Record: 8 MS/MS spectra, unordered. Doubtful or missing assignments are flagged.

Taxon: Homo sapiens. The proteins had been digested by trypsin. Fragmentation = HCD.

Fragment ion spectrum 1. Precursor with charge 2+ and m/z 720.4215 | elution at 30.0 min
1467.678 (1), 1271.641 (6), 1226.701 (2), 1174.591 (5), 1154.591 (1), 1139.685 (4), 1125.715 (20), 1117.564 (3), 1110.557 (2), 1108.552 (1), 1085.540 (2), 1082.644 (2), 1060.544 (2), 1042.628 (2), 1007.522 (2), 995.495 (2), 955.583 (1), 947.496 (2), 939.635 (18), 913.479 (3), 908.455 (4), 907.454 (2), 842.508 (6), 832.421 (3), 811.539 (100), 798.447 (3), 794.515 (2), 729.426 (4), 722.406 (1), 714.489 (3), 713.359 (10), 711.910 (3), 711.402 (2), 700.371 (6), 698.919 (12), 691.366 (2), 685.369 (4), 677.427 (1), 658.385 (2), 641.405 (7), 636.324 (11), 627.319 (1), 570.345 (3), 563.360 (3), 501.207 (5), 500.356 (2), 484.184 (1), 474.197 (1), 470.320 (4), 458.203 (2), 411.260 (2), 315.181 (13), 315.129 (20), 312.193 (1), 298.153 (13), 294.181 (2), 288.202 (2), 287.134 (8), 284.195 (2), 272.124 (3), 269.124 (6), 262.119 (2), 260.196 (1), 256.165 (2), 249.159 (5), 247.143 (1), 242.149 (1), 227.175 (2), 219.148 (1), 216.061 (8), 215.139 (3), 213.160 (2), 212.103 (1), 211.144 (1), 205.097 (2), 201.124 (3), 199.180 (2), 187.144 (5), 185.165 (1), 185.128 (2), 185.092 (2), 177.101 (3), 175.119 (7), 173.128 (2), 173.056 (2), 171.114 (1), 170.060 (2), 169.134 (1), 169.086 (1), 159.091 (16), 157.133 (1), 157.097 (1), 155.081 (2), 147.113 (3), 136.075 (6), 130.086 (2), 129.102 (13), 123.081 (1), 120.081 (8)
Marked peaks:
m/z 175.119: y1 +R
m/z 288.202: y2 +L
m/z 500.356: y4 +VI
m/z 714.489: y6 +TL
m/z 811.539: y7 +P
m/z 939.635: y8 +K
m/z 470.320: y8++
m/z 1125.715: y9 +W
m/z 563.360: y9++
m/z 641.405: y11++ +GV
m/z 216.061: b2 +(carb)-DG
m/z 315.129: b3 +V
m/z 501.207: b4 +W
m/z 794.515: y7-NH3
m/z 287.134: a3
m/z 711.910: parent-NH3++
m/z 129.102: int. GV-CO
m/z 157.097: int. GV
m/z 185.165: int. LV-CO
m/z 187.144: int. TL-CO
m/z 199.180: int. IL-CO
m/z 213.160: int. LV
m/z 215.139: int. TL
m/z 227.175: int. IL
m/z 294.181: int. PTL-H2O
m/z 312.193: int. PTL
m/z 315.181: int. WK
m/z 411.260: int. PTLV
m/z 159.091: imm(W)
Ranked matches:
1. (carb)-DGVWKPTLVILR [0.99]
Order not shown by the fragments: T7-L8, V9-I10

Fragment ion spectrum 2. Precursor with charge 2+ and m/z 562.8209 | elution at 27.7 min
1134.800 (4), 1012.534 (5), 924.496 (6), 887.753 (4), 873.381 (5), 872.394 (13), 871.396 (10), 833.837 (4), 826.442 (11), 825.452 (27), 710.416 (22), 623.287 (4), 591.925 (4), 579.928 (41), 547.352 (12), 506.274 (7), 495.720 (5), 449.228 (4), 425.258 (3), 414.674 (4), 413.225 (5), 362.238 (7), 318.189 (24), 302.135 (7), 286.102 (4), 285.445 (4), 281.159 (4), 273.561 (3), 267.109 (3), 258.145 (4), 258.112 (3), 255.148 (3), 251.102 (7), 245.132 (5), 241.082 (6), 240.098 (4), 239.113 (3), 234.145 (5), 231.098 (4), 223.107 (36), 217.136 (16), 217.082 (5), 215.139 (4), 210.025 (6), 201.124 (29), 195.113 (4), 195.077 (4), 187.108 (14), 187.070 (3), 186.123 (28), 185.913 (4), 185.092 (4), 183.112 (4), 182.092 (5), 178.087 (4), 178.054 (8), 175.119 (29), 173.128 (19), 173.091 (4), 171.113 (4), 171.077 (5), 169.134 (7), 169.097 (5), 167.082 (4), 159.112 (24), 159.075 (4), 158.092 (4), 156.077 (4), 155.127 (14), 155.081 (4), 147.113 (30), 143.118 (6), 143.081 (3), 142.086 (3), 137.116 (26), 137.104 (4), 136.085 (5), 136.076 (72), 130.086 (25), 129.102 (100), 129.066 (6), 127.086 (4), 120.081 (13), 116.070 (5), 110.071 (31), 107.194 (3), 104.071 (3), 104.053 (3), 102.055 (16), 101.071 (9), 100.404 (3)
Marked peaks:
m/z 147.113: y1 +K
m/z 234.145: y2 +S
m/z 362.238: y3 +K
m/z 547.352: y5 +GK
m/z 710.416: y6 +Y
m/z 825.452: y7 +D
m/z 413.225: y7++
m/z 506.274: y9++ +SV
m/z 201.124: b2 +LS
m/z 129.102: y1-H2O
m/z 130.086: y1-NH3
m/z 183.112: b2-H2O
m/z 173.128: a2
m/z 302.135: int. SVD
m/z 136.076: imm(Y)
Ranked matches:
1. LSVDYGKKSK [0.99]
Order not shown by the fragments: G6-K7

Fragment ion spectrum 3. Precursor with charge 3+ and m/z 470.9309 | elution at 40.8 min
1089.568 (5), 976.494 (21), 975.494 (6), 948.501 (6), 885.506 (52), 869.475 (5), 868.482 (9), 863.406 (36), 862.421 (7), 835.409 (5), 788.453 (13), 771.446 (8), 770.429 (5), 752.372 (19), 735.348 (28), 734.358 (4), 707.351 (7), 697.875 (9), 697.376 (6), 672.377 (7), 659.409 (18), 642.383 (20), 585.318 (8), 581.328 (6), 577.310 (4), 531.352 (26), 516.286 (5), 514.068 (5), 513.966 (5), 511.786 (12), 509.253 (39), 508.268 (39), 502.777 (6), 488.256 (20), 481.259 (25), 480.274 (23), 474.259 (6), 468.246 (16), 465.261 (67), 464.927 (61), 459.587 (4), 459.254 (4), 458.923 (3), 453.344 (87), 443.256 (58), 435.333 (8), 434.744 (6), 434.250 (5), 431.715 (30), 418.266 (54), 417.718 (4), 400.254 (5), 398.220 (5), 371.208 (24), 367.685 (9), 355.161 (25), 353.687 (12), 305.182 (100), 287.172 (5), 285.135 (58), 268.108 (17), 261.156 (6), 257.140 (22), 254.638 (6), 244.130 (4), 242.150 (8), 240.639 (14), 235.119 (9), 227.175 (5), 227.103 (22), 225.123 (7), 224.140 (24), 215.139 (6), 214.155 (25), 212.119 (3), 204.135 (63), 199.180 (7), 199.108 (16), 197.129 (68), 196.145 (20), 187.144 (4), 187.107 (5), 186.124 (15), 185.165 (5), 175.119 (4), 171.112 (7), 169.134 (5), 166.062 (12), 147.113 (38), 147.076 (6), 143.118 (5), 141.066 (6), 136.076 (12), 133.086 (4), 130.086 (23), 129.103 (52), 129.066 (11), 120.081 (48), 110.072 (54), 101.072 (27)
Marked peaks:
m/z 147.113: y1 +K
m/z 204.135: y2 +G
m/z 305.182: y3 +T
m/z 418.266: y4 +I
m/z 531.352: y5 +L
m/z 659.409: y6 +Q
m/z 788.453: y7 +E
m/z 885.506: y8 +P
m/z 443.256: y8++
m/z 511.786: y9++ +H
m/z 585.318: y10++ +F
m/z 242.150: b2 +QL
m/z 752.372: b6
m/z 129.103: y1-H2O
m/z 130.086: y1-NH3
m/z 186.124: y2-H2O
m/z 187.107: y2-NH3
m/z 287.172: y3-H2O
m/z 400.254: y4-H2O
m/z 642.383: y6-NH3
m/z 868.482: y8-NH3
m/z 434.250: y8-H2O++
m/z 434.744: y8-NH3++
m/z 502.777: y9-H2O++
m/z 224.140: b2-H2O
m/z 225.123: b2-NH3
m/z 371.208: b3-H2O
m/z 508.268: b4-H2O
m/z 509.253: b4-NH3
m/z 254.638: b4-H2O++
m/z 734.358: b6-H2O
m/z 735.348: b6-NH3
m/z 367.685: b6-H2O++
m/z 862.421: b7-H2O
m/z 863.406: b7-NH3
m/z 431.715: b7-H2O++
m/z 976.494: b8-NH3
m/z 488.256: b8-H2O++
m/z 1089.568: b9-NH3
m/z 101.072: a1
m/z 214.155: a2
m/z 464.927: parent-H2O+++
m/z 187.144: int. IT-CO
m/z 197.129: int. IT-H2O
m/z 199.108: int. PE-CO
m/z 199.180: int. LI-CO
m/z 215.139: int. IT
m/z 227.103: int. PE
m/z 227.175: int. LI
m/z 235.119: int. HP
m/z 257.140: int. FH-CO
m/z 285.135: int. FH
m/z 355.161: int. PEQ
m/z 398.220: int. LFH
m/z 468.246: int. PEQL
m/z 581.328: int. PEQLI
m/z 110.072: imm(H)
m/z 120.081: imm(F)
m/z 465.261: parent-H2O+++ iso1
Ranked matches:
1. QLFHPEQLITGK [0.75]
2. QIFHPEQLITGK [0.25]
Mass alone cannot separate the I and L versions.

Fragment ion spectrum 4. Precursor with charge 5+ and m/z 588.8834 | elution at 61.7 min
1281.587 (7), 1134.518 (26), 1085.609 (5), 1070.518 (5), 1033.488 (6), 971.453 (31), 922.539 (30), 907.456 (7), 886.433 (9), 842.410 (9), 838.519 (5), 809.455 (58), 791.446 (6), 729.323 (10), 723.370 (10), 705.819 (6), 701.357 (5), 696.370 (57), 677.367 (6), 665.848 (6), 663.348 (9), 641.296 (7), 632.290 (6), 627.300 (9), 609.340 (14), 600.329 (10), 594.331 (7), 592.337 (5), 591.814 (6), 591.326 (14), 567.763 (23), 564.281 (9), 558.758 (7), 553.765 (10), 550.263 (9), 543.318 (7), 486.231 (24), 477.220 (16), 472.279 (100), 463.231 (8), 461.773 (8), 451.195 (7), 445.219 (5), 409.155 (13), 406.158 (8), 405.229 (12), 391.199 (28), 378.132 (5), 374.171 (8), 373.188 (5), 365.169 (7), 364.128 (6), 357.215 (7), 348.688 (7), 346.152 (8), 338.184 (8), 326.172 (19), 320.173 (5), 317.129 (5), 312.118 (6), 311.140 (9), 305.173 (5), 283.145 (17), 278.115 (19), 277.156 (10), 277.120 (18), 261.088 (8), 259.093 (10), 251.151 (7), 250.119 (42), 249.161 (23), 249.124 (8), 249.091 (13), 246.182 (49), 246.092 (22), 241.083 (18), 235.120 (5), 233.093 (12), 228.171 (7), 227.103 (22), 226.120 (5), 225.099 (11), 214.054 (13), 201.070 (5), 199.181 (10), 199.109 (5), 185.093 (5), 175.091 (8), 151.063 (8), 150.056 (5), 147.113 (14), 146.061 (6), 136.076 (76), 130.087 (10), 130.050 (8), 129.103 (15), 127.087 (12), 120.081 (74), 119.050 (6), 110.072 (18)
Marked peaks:
m/z 147.113: y1 +K
m/z 246.182: y2 +V
m/z 472.279: y4 +PE
m/z 609.340: y5 +H
m/z 305.173: y5++
m/z 696.370: y6 +S
m/z 348.688: y6++
m/z 809.455: y7 +L
m/z 405.229: y7++
m/z 922.539: y8 +L
m/z 461.773: y8++
m/z 1085.609: y9 +Y
m/z 600.329: y10++ +N
m/z 665.848: y11++ +M
m/z 249.091: b2 +TM(ox)
m/z 378.132: b3 +E
m/z 729.323: b6 +TLH
m/z 365.169: b6++
m/z 842.410: b7 +L
m/z 971.453: b8 +E
m/z 486.231: b8++
m/z 1134.518: b9 +Y
m/z 567.763: b9++
m/z 1281.587: b10 +F
m/z 641.296: b10++
m/z 705.819: b11++ +E
m/z 129.103: y1-H2O
m/z 130.087: y1-NH3
m/z 228.171: y2-H2O
m/z 357.215: y3-H2O
m/z 591.326: y5-H2O
m/z 791.446: y7-H2O
m/z 591.814: y10-NH3++
m/z 185.093: b2-CH4SO
m/z 907.456: b8-CH4SO
m/z 1070.518: b9-CH4SO
m/z 558.758: b9-H2O++
m/z 632.290: b10-H2O++
m/z 199.109: int. PE-CO
m/z 225.099: int. SH
m/z 227.103: int. PE
m/z 235.120: int. HP
m/z 241.083: int. EE-H2O
m/z 246.092: int. MN
m/z 249.124: int. FE-CO
m/z 249.161: int. YL-CO
m/z 250.119: int. NY-CO
m/z 251.151: int. LH
m/z 259.093: int. EE
m/z 277.120: int. FE
m/z 277.156: int. YL
m/z 278.115: int. NY
m/z 283.145: int. YF-CO
m/z 311.140: int. YF
m/z 317.129: int. AMN
m/z 320.173: int. LSH-H2O
m/z 326.172: int. PEV
m/z 338.184: int. LSH
m/z 391.199: int. NYL
m/z 409.155: int. MNY
m/z 451.195: int. SHPE
m/z 463.231: int. HPEV
m/z 110.072: imm(H)
m/z 120.081: imm(F)
m/z 136.076: imm(Y)
Ranked matches:
1. TM(ox)ETLHLEYFEEAMNYLLSHPEVK [0.99]
Order not shown by the fragments: T1-M2, T4-H6, E12-A13, P21-E22

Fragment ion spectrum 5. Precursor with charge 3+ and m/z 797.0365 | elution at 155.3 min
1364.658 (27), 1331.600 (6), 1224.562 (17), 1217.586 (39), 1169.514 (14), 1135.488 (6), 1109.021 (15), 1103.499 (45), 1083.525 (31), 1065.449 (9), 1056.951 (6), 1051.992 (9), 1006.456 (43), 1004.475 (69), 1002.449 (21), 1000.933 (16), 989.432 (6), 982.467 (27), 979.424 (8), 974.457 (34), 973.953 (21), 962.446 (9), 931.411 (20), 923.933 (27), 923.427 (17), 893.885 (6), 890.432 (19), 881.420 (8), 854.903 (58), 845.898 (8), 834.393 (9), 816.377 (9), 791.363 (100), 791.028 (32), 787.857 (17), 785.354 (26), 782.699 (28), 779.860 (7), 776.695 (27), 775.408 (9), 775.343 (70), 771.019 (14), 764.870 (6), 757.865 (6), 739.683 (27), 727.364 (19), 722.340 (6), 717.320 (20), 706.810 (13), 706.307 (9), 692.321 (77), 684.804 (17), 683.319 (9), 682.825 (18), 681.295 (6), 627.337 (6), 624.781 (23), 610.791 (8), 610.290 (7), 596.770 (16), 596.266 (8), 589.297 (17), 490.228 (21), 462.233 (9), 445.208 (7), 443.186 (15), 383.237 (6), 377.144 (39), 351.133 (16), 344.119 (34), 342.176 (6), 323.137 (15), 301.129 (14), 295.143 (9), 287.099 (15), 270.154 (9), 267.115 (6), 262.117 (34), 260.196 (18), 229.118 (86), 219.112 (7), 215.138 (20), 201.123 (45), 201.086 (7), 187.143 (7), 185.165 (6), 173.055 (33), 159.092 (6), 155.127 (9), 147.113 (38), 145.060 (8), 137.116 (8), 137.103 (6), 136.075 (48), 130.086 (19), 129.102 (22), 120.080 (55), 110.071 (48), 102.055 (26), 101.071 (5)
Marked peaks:
m/z 147.113: y1 +K
m/z 260.196: y2 +I
m/z 881.420: y7
m/z 982.467: y8 +T
m/z 1083.525: y9 +T
m/z 610.791: y10++ +H
m/z 692.321: y11++ +Y
m/z 854.903: y14++ +PID
m/z 923.427: y15++ +H
m/z 973.953: y16++ +T
m/z 1051.992: y18++ +GV
m/z 1109.021: y19++ +N
m/z 739.683: y19+++
m/z 173.055: b1 +(carb)-E
m/z 287.099: b2 +N
m/z 344.119: b3 +G
m/z 443.186: b4 +V
m/z 681.295: b6 +TH
m/z 1006.456: b9 +PID
m/z 1169.514: b10 +Y
m/z 893.885: b15++
m/z 1000.933: b17++ +VD
m/z 1065.449: b18++ +E
m/z 129.102: y1-H2O
m/z 130.086: y1-NH3
m/z 683.319: y11-H2O++
m/z 845.898: y14-H2O++
m/z 989.432: b9-NH3
m/z 1056.951: b18-NH3++
m/z 145.060: a1
m/z 791.028: parent-H2O+++
m/z 791.363: parent-NH3+++
m/z 102.055: imm(E)
m/z 110.071: imm(H)
m/z 136.075: imm(Y)
m/z 923.933: y15++ iso1
m/z 974.457: y16++ iso1
Ranked matches:
1. (carb)-ENGVTHPIDYHTTDYVDEIK [0.99]
Order not shown by the fragments: P7-D9, D14-Y15, V16-D17

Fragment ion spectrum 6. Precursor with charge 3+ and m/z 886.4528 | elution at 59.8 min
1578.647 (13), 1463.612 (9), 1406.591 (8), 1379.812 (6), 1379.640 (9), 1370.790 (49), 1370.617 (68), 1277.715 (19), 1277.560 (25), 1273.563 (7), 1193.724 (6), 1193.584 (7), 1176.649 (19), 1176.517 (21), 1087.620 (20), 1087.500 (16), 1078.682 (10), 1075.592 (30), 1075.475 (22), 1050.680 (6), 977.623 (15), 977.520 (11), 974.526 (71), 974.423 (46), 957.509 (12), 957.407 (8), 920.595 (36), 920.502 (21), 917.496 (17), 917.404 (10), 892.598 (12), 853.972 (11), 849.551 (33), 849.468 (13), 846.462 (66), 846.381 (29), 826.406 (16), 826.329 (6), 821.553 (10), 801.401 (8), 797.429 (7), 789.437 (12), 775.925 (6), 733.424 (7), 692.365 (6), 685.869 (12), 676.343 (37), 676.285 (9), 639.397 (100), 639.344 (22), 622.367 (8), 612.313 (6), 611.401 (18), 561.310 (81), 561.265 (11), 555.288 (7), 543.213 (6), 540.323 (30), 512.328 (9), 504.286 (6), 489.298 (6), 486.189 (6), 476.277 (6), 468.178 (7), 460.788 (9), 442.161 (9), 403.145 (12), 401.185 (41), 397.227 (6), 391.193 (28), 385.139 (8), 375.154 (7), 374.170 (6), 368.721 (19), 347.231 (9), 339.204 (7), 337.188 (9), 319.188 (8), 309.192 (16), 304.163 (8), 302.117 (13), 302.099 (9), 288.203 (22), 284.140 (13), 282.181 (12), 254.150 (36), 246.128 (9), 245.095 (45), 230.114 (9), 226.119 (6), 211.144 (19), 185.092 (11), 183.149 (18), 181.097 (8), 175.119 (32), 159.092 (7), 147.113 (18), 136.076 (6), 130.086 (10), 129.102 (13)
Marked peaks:
m/z 175.119: y1 +R
m/z 304.163: y2 +E
m/z 391.193: y3 +S
m/z 504.286: y4 +L
m/z 561.310: y5 +G
m/z 374.170: y3-NH3
m/z 622.367: b6-H2O
m/z 1176.649: b12-H2O
Ranked matches:
1. (ac)-VDKGVVPLAGTDGETTTQGLDGLSER [0.60]
2. something unlisted [0.40]

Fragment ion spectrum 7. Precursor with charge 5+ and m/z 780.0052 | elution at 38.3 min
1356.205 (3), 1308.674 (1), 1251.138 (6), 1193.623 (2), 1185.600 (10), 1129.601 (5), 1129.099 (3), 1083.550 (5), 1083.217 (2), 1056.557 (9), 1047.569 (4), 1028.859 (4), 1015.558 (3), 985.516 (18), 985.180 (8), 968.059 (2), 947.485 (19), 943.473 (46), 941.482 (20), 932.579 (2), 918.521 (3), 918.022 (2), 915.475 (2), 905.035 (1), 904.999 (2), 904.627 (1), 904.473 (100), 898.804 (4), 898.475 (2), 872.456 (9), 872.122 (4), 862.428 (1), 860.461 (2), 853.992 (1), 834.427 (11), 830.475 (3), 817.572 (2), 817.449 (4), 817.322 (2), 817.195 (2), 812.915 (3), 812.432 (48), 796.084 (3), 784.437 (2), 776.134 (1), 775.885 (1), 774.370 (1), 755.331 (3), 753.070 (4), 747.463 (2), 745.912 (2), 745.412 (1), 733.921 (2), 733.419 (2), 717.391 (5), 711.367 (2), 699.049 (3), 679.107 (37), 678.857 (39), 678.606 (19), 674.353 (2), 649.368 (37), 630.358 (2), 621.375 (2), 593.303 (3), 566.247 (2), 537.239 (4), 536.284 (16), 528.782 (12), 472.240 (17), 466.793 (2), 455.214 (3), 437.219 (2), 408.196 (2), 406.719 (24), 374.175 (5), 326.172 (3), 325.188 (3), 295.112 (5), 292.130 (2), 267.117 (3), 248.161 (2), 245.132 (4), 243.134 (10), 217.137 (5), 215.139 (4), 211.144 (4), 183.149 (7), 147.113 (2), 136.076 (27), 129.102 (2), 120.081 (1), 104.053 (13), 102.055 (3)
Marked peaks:
m/z 147.113: y1 +K
m/z 248.161: y2 +T
m/z 747.463: y7
m/z 932.579: y9 +GK
m/z 466.793: y9++
m/z 733.419: y13++
m/z 853.992: y15++ +QL
m/z 918.022: y16++ +Q
m/z 1047.569: y18++ +C(cam)V
m/z 1129.099: y19++ +Y
m/z 753.070: y19+++
m/z 1193.623: y20++ +E
m/z 796.084: y20+++
m/z 1251.138: y21++ +D
m/z 834.427: y21+++
m/z 872.122: y22+++ +I
m/z 1356.205: y23++ +P
m/z 904.473: y23+++
m/z 947.485: y24+++ +E
m/z 985.180: y25+++ +I
m/z 1028.859: y26+++ +M
m/z 1083.217: y27+++ +Y
m/z 437.219: b4
m/z 536.284: b5 +V
m/z 649.368: b6 +I
m/z 325.188: b6++
m/z 812.432: b7 +Y
m/z 406.719: b7++
m/z 943.473: b8 +M
m/z 472.240: b8++
m/z 1056.557: b9 +I
m/z 528.782: b9++
m/z 1185.600: b10 +E
m/z 593.303: b10++
m/z 129.102: y1-H2O
m/z 621.375: a6
m/z 784.437: a7
m/z 915.475: a8
m/z 183.149: int. PI-CO
m/z 211.144: int. PI
m/z 215.139: int. TL
m/z 217.137: int. MI-CO
m/z 243.134: int. LE
m/z 245.132: int. MI
m/z 267.117: int. YM-CO
m/z 295.112: int. YM
m/z 326.172: int. PID
m/z 374.175: int. MIE
m/z 408.196: int. IYM
m/z 455.214: int. EPID
m/z 537.239: int. YMIE
m/z 102.055: imm(E)
m/z 104.053: imm(M)
m/z 120.081: imm(F)
m/z 136.076: imm(Y)
m/z 733.921: y13++ iso1
m/z 872.456: y22+++ iso1
m/z 918.521: y16++ iso1
m/z 985.516: y25+++ iso1
m/z 1083.550: y27+++ iso1
m/z 1129.601: y19++ iso1
Ranked matches:
1. HGLEVIYMIEPIDEYC(cam)VQQLKEFEGKTLVSVTK [0.99]
Order not shown by the fragments: H1-E4, C16-V17, Q19-L20, K21-E24, G25-K26, T27-V31

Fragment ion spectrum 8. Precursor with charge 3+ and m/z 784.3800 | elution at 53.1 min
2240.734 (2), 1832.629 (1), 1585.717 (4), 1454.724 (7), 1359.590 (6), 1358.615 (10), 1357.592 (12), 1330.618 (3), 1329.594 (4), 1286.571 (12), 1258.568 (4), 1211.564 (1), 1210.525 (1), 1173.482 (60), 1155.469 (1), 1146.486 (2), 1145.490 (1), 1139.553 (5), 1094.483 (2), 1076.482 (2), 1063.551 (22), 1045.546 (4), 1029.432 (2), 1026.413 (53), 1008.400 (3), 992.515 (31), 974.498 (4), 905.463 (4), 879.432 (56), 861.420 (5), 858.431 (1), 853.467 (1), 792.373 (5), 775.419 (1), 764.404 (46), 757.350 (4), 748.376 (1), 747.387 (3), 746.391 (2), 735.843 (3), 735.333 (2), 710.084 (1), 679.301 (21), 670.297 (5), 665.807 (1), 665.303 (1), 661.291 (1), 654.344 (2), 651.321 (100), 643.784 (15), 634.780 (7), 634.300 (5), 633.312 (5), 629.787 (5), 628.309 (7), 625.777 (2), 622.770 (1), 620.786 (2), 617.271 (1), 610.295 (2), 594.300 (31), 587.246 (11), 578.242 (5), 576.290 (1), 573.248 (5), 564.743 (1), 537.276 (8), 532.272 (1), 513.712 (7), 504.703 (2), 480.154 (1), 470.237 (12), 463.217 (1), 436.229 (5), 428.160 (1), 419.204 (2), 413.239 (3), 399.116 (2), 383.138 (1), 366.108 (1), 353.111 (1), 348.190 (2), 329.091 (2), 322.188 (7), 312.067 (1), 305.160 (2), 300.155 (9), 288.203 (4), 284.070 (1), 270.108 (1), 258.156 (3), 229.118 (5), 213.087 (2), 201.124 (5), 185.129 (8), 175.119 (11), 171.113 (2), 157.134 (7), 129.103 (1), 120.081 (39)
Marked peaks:
m/z 175.119: y1 +R
m/z 322.188: y2 +F
m/z 436.229: y3 +N
m/z 537.276: y4 +T
m/z 594.300: y5 +G
m/z 651.321: y6 +G
m/z 764.404: y7 +L
m/z 879.432: y8 +D
m/z 992.515: y9 +L
m/z 1063.551: y10 +A
m/z 748.376: y14++
m/z 305.160: y2-NH3
m/z 419.204: y3-NH3
m/z 576.290: y5-H2O
m/z 633.312: y6-H2O
m/z 634.300: y6-NH3
m/z 746.391: y7-H2O
m/z 747.387: y7-NH3
m/z 861.420: y8-H2O
m/z 974.498: y9-H2O
m/z 1045.546: y10-H2O
m/z 157.134: int. LA-CO
m/z 171.113: int. LG
m/z 185.129: int. LA
m/z 201.124: int. LD-CO
m/z 213.087: int. PD
m/z 229.118: int. LD
m/z 270.108: int. PDG
m/z 300.155: int. ALD
m/z 413.239: int. LALD
m/z 120.081: imm(F)
Ranked matches:
1. (ac)-ATPDGSERGDFLALDLGGTNFR [0.99]
Order not shown by the fragments: A1-R8, G9-L12